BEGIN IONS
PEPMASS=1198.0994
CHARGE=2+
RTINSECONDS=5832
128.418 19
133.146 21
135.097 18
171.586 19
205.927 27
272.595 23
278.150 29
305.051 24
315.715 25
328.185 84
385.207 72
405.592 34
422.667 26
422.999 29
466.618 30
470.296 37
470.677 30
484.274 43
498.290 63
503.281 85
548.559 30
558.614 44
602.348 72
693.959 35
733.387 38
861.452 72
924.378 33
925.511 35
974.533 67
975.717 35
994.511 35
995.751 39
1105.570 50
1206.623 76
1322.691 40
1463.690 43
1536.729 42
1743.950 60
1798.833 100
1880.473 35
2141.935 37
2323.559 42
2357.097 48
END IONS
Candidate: VDILGVDFDNTTMLQMVENIK
Assignment confidence: very high, 98%
Other candidates: nothing close
Modifications: none | Chemical formula: C104H171N25O35S2 | Bonds covered: 11 of 20 | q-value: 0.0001 | Precursor neutral mass: 2394.184 Da | Order taken from the database: V1-I3, L4-G5, D7-F8, D9-T11, E18-K21
Annotation:
  328.185 b3+
  385.207 internal LGVD
  470.296 a5+
  498.290 b5+
  503.281 y4+
  602.348 y5+
  733.387 y6+
  861.452 y7+
  974.533 y8+
  1105.570 y9+
  1206.623 y10+
  1536.729 y13+
  1798.833 y15+

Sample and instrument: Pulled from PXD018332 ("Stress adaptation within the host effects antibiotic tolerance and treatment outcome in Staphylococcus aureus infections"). Sample origin: Staphylococcus aureus. Insoluble protein fraction digested with trypsin by microwave-assisted digestion (60°C, 30 min), dried, dissolved in 0.1% formic acid; nanoAcquity UPLC coupled to Q Exactive, HCD fragmentation. The sample: extract: insoluble protein fraction, trypsin digest. The protein sample was treated with trypsin for digestion. Measurements were performed with Q Exactive as the instrument.